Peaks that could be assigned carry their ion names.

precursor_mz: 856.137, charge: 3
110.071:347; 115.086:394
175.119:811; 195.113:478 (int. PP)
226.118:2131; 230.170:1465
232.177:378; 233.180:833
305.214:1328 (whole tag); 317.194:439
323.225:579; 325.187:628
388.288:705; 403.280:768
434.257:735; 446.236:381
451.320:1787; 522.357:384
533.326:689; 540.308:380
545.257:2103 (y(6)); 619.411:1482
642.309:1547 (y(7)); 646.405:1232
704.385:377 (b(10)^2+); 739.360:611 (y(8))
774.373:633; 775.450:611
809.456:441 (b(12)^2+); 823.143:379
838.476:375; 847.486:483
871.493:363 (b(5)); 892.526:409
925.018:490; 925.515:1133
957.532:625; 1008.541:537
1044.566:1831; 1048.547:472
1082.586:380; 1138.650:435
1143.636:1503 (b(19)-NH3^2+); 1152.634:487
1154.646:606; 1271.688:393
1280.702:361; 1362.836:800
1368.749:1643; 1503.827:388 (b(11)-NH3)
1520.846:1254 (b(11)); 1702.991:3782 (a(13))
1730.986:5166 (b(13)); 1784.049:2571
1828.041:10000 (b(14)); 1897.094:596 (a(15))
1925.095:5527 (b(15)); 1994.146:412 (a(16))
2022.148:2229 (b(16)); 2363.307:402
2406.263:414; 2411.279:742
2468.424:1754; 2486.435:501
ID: (tmtpro)-SRPPEERPPGLPLPPPPPSSSA - fairly high, 90%
Elemental formula: C109[13C]7H185N29[15N]2O34
Calculated monoisotopic mass: 2565.3876 Da
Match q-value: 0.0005
Source protein: Protein PRRC2A (Prrc2a, Q7TSC1)
Residues: 1436-1457
Precursor neutral mass: 2565.389 Da
Specificity: one end was not made by the enzyme
Residues the ladder does not order: S1-E5, E6-G10, P17-A22

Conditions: The sample originates from Mus musculus. Conditions of this sample: strain: C57BL/6J; genotype: wild type; mixed in run: ages 6, 15, 24 and 30 months. Enzyme: trypsin. Analysis was carried out on Orbitrap Fusion Lumos.